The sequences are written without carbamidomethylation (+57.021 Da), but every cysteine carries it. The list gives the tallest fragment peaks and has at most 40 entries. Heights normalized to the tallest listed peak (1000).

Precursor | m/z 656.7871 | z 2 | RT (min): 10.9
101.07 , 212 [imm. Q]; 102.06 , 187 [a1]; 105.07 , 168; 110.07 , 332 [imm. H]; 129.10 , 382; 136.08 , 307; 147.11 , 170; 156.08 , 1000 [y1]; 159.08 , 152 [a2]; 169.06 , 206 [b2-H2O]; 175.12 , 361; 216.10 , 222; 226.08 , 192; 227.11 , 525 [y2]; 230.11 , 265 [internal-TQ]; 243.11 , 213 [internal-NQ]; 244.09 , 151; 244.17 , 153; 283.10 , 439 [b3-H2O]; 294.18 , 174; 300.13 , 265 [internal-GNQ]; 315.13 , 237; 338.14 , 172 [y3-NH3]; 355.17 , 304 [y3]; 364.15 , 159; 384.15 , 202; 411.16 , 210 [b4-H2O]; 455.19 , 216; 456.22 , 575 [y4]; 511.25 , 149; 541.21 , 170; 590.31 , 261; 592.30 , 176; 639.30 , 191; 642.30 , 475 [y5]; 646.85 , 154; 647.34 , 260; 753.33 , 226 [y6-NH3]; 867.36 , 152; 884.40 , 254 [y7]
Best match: EGNQNQWTQAH
Assignment confidence: very high
Modified residues: none
Chemical formula: C54H77N19O20
Monoisotopic mass: 1311.5592 Da
Error: +0.3 ppm
Explained intensity: 57%
Bond coverage: 6 of 10
Source protein: Protein transport protein SEC13 homolog A (SEC13A, Q9SRI1)
Organism: Arabidopsis thaliana
Observed mass: 1311.560 Da
Cleavage: one end was not made by the enzyme
Residues the ladder does not order: E1-Q4, N5-Q6

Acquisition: Derived from Arabidopsis thaliana. Anthers at flower stages 12-15 were collected; proteins were immunoprecipitated via the FLAG or GFP tag and analysed by LC-MS/MS on an LTQ instrument. Recorded for this sample: material: anthers; time: flower stage 12-15; genotype: QQS overexpression (35S:QQS-GFP); extract: anti-GFP immunoprecipitation. The proteins were cleaved with trypsin. Which instrument and fragmentation? LTQ and HCD.